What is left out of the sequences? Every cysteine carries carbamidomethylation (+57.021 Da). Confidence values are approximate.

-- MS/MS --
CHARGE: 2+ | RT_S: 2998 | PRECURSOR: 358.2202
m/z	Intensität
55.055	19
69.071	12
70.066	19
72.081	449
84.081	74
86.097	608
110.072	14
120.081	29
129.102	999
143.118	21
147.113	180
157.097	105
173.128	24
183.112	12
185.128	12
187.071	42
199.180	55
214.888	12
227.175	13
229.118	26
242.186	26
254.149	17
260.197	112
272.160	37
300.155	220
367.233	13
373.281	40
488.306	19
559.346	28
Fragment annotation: Imm-V (72.081), Imm-K-NH3 (84.081), Imm-L/I (86.097), a2 (129.102), y1 (147.113), b2 (157.097), AD internal (187.071), LI-CO internal (199.180), LI internal (227.175), DL internal (229.118), y2-H2O (242.186), y2 (260.197), ADL internal (300.155), y3 (373.281), y4 (488.306), y5 (559.346)
ID: GVADLIK (prob. 98%)
Mods: none
Elemental formula: C32H58N8O10
Theoretical neutral mass: 714.4276 Da
Matched intensity: 93%
Bonds covered: 5 of 6
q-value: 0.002

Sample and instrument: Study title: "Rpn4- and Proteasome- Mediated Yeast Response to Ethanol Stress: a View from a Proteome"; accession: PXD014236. The sample was sourced from Saccharomyces cerevisiae. Sample conditions: medium: YPD. Peptides were produced with trypsin as the protease. The measurements were made on Q Exactive HF.